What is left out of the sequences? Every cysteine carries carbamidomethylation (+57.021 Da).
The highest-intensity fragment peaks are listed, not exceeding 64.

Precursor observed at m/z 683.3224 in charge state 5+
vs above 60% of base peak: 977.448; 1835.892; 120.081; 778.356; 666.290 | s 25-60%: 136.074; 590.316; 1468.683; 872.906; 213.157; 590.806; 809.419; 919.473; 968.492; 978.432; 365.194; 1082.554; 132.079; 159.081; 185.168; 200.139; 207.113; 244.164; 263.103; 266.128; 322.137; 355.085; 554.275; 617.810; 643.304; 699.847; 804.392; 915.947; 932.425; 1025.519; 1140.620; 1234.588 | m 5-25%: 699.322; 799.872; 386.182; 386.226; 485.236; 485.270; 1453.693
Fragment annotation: 120.081 -> imm F, 136.074 -> imm Y, 244.164 -> y2, 266.128 -> b3, 365.194 -> b4, 666.290 -> b6, 699.322 -> y12++, 778.356 -> y14++, 872.906 -> b15++, 977.448 -> y8, 1234.588 -> y11, 1468.683 -> y13
Peptide call: GAHVWDPEGKEYLDFLSAYSAVNQGHCHPK (90%)
Mods: only the fixed ones
Theoretical neutral mass: 3411.5731 Da
Error: +0.7 ppm
Matched intensity: 39%
Bond coverage: 10 of 29
Order taken from the database: G1-H3, W5-D6, P7-F15, S20-V22, N23-H28, P29-K30

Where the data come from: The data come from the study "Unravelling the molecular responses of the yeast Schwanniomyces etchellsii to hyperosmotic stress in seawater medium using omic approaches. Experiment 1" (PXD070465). Sample details: organism: Schwanniomyces etchellsii; strain: CECT 11406; material: yeast cells. Digestion was done with trypsin. Measurements were performed with TripleTOF 6600+ as the instrument.